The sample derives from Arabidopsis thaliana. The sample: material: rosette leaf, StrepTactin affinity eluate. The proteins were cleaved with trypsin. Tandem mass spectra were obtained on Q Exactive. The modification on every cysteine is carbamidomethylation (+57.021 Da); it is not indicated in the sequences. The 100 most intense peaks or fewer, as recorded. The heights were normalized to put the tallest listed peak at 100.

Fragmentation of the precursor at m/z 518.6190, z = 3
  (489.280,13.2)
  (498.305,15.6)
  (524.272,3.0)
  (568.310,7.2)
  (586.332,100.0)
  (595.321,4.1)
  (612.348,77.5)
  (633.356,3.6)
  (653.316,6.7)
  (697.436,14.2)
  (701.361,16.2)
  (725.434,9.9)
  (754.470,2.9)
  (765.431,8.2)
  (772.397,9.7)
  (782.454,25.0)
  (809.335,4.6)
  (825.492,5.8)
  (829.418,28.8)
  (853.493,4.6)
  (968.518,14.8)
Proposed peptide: RVLENLGADPSNIR - 99%
Monoisotopic mass: 1552.8322 Da
Precursor mass error: +1.9 ppm
Explained intensity: 93%
Cleavages seen: 7 of 13
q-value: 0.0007
Measured neutral mass: 1552.835 Da
Order taken from the database: R1-E4, S11-R14
Peak identities: 489.28 -> y4+, 498.31 -> b4+, 586.33 -> y5+, 595.32 -> b5-NH3+, 612.35 -> b5+, 697.44 -> a6+, 701.36 -> y6+, 725.43 -> b6+, 765.43 -> b7-NH3+, 772.40 -> y7+, 782.45 -> b7+, 825.49 -> a8+, 829.42 -> y8+, 853.49 -> b8+, 968.52 -> b9+